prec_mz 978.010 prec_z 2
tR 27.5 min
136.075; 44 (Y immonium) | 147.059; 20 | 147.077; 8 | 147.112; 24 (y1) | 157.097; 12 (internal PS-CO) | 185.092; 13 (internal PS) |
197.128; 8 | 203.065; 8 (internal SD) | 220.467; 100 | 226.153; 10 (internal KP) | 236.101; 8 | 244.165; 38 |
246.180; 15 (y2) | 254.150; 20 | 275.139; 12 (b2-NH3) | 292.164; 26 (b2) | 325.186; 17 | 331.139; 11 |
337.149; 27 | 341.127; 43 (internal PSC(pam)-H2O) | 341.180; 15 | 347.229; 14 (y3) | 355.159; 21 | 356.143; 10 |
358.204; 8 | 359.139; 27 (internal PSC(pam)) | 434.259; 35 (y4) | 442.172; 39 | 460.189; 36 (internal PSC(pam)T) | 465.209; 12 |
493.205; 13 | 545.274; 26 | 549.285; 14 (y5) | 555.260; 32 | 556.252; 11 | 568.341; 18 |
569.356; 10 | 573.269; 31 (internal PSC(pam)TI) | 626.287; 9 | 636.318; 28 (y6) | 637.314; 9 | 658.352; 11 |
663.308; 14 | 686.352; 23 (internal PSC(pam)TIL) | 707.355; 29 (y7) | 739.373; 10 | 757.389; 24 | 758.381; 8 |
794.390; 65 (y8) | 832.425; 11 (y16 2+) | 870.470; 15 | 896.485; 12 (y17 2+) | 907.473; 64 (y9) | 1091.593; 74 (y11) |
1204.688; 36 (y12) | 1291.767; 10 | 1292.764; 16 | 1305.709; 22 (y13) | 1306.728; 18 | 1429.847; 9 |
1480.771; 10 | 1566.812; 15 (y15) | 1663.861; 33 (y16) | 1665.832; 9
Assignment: YKPSC(pam)TILALSASDSTVK (prob. 70%)

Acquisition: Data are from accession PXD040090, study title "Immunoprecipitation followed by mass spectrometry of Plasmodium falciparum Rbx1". The sample analysed here came from Plasmodium falciparum 3D7. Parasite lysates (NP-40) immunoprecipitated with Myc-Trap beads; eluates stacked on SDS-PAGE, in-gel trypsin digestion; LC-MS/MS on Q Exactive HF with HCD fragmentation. Recorded for this sample: genotype: episomal PfRbx1-myc expression; treatment: Myc-Trap immunoprecipitation; extract: anti-Myc immunoprecipitate eluate. The protease used was trypsin. Fragment spectra were generated by HCD and measured on Q Exactive HF.